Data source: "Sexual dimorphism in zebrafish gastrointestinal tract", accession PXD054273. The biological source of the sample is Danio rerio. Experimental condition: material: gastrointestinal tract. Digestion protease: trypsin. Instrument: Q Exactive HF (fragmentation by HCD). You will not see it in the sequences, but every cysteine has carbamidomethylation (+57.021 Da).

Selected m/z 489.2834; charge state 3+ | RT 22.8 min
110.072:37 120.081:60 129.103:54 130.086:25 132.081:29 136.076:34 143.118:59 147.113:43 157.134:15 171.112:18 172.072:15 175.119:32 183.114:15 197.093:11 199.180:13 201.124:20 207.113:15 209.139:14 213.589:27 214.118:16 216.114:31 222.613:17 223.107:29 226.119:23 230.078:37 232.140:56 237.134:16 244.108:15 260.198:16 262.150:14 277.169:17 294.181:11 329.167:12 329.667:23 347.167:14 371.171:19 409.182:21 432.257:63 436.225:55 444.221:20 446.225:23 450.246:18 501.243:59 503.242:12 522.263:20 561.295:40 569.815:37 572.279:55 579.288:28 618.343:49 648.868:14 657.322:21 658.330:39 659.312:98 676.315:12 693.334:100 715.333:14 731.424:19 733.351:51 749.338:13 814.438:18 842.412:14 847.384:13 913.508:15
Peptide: GIAHDKLITEQLK - 90%
Modifications: none | Chemical formula: C65H112N18O20 | Calculated mass: 1464.8300 Da | Mass error: -1.1 ppm | Intensity explained: 17% | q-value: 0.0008 | Measured neutral mass: 1464.828 Da
Identified fragments:
110.072 37 immonium H
120.081 60 n/a
129.103 54 y(1)-H2O
130.086 25 y(1)-NH3
132.081 29 n/a
136.076 34 n/a
143.118 59 a(2)
147.113 43 y(1)
157.134 15 n/a
171.112 18 b(2)
172.072 15 n/a
175.119 32 n/a
183.114 15 n/a
197.093 11 n/a
199.180 13 n/a
201.124 20 n/a
207.113 15 n/a
209.139 14 n/a
213.589 27 n/a
214.118 16 n/a
216.114 31 n/a
222.613 17 n/a
223.107 29 n/a
226.119 23 n/a
230.078 37 n/a
232.140 56 n/a
237.134 16 n/a
244.108 15 n/a
260.198 16 y(2)
262.150 14 n/a
277.169 17 n/a
294.181 11 n/a
329.167 12 n/a
329.667 23 n/a
347.167 14 n/a
371.171 19 n/a
409.182 21 n/a
432.257 63 n/a
436.225 55 n/a
444.221 20 n/a
446.225 23 n/a
450.246 18 n/a
501.243 59 n/a
503.242 12 n/a
522.263 20 n/a
561.295 40 n/a
569.815 37 n/a
572.279 55 n/a
579.288 28 n/a
618.343 49 y(5)
648.868 14 n/a
657.322 21 n/a
658.330 39 n/a
659.312 98 n/a
676.315 12 n/a
693.334 100 n/a
715.333 14 n/a
731.424 19 y(6)
733.351 51 n/a
749.338 13 n/a
814.438 18 n/a
842.412 14 n/a
847.384 13 n/a
913.508 15 n/a